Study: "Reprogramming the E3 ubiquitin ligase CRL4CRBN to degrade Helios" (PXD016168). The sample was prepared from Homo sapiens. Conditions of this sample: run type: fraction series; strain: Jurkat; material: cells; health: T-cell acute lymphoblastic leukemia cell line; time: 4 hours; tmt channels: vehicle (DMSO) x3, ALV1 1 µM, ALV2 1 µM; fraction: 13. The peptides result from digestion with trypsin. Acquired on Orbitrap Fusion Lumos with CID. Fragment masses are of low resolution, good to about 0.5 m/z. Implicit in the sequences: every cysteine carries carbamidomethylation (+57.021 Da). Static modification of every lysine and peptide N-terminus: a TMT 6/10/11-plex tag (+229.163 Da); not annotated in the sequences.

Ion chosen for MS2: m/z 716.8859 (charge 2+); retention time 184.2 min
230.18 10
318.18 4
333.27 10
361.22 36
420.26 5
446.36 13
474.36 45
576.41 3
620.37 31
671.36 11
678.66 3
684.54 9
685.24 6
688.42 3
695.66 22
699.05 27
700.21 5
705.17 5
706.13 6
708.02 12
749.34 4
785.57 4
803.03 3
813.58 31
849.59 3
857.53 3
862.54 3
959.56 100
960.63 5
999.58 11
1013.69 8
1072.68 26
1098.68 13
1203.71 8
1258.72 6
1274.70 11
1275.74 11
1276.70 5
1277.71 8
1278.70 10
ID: MIPIEWVCR
Conf.: 99%
Mods: only the fixed ones | Theoretical neutral mass: 1431.7570 Da | Mass error: +0.2 ppm | Share of listed intensity explained: 67% | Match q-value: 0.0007 | From protein: Bifunctional phosphoribosylaminoimidazole carboxylase/phosphoribosylaminoimidazole succinocarboxamide synthetase (PAICS, P22234) | Residues: 93-101 | Taxon: Homo sapiens | Neutral mass: 1431.757 Da | Peptide ends: one end was not made by the enzyme | Stretches of unproven order: none
Annotation:
y2-NH3	318.18
a1	333.27
b1	361.22
a2	446.36
b2	474.36
y4	620.37
b4	684.54
p-H2O++	708.02
y5	749.34
a5	785.57
b5	813.58
y6	862.54
y7	959.56
y7 13C	960.63
b6	999.58
y8	1072.68
b7	1098.68
b8	1258.72